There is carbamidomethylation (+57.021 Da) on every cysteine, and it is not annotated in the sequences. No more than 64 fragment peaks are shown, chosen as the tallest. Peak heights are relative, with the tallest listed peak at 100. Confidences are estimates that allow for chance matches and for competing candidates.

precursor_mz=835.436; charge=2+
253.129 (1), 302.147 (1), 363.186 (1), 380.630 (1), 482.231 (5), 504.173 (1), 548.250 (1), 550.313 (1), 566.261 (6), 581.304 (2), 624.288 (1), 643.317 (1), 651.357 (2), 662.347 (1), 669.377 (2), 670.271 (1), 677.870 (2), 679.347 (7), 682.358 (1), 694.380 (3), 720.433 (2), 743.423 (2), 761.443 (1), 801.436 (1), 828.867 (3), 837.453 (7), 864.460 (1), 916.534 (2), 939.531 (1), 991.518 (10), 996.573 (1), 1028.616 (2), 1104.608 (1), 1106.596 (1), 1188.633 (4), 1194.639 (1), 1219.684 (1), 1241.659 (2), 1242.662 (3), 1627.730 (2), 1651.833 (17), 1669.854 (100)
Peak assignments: 482.23 y4 | 581.30 y5 | 694.38 y6 | 991.52 y9 | 1104.61 y10 | 1241.66 y11 | 677.87 y12(2+) | 566.26 b4 | 679.35 b5 | 1188.63 b10 | 669.38 y12-17(2+) | 548.25 b4-18 | 651.36 a5 | 1669.85 parent | 550.31 int(WLHL)
Peptide call: EWLHLPAEIVPQTH
Estimated probability: 0.99
Modified residues: none | Matched intensity: 71% | Cleavages seen: 7 of 13 | Source protein: Plectin/eS10 N-terminal domain-containing protein (PDIGIT_LOCUS1496, A0A9W4XQ23) | Protein positions: 164-177 | Species: Periconia digitata | Neutral mass: 1668.857 Da | Termini: one end was not made by the enzyme | Residues whose order the peaks leave open: E1-W2, P6-E8, P11-H14

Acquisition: In terms of species, the sample is from Periconia digitata. Sample details: strain: Y3 (CNCM I-4278); material: mycelium. The peptides come from proteins digested with trypsin. Mass spectrometer: timsTOF Pro.